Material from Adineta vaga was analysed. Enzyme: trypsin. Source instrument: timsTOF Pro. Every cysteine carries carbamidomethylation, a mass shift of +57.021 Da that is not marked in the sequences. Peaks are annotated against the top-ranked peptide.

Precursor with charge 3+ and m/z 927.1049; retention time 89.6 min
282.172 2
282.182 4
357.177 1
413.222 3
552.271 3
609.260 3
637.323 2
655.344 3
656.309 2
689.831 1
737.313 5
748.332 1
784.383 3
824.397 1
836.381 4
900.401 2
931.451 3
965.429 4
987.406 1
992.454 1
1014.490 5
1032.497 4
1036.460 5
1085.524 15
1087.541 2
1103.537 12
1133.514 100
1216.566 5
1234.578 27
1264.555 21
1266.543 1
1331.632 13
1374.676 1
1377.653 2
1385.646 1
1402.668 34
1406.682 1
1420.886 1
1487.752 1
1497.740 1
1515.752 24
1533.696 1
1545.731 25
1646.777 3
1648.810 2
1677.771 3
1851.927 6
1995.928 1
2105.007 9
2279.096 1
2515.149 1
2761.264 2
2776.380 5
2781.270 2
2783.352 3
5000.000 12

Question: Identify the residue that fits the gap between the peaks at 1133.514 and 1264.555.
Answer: Measured gap 131.041 versus residue mass 131.040: a match to methionine (M).

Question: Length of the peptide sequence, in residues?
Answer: Residues: 26.

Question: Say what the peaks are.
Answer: 1133.514: y10; 1402.668: b14; 1234.578: b12; 1545.731: y14; 1515.752: b15; 1264.555: y11; 1085.524: b11-H2O; 1331.632: b13; 1103.537: b11; 1014.490: b10-H2O; 1216.566: b12-H2O; 737.313: y6; 1036.460: y9; 282.182: int PAL; 1032.497: b10; 965.429: y8; 836.381: y7; 655.344: b7; 931.451: b9; 609.260: y5; 784.383: b8; 413.222: int MPAL; 656.309: int PAEVQM; 1497.740: b15-H2O; 1487.752: a15; 357.177: b4; 1374.676: a14; 1385.646: b14-NH3; 1995.928: y18

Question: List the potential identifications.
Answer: LAGDANLEFTAMPALMPAEVQMDSEK - 0.99

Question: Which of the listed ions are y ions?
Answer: y5, y6, y7, y8, y9, y10, y11, y14 and y18.

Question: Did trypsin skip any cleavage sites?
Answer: No site was missed.

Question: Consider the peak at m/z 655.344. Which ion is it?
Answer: Identity of m/z 655.344: b7 - the first 7 residues (LAGDANL), charge 1+.

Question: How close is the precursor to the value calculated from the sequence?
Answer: Against the calculated m/z of 927.1044, the error is +0.5 ppm.